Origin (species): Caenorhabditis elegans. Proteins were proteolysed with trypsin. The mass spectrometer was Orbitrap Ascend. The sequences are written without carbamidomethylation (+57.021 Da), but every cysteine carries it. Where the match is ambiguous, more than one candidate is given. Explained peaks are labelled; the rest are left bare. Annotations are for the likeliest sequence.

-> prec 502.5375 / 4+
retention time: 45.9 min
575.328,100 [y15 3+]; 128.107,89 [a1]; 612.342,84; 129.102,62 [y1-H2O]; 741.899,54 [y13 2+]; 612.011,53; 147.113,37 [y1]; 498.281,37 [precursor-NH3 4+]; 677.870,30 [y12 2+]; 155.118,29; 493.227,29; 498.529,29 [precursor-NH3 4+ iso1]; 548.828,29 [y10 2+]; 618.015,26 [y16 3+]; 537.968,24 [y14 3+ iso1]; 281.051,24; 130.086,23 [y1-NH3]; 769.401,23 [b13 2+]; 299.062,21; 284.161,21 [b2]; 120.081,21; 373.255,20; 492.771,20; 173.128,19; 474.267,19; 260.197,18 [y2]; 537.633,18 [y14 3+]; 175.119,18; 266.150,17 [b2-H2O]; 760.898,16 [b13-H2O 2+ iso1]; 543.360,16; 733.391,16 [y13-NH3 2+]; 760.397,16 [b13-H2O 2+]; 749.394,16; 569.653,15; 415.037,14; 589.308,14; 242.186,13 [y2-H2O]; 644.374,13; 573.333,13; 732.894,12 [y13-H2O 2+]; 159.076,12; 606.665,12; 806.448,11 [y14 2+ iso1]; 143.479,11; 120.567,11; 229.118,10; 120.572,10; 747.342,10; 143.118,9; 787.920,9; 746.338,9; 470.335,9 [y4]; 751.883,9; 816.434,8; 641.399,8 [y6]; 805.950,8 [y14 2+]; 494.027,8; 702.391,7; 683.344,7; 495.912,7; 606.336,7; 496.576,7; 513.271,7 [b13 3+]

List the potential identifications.
* [Acetyl]-LQLKQEEIRADNGPIIK - 85%

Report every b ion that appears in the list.
b2 and b13.

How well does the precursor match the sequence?
The computed m/z is 502.5363; the error is therefore +2.4 ppm.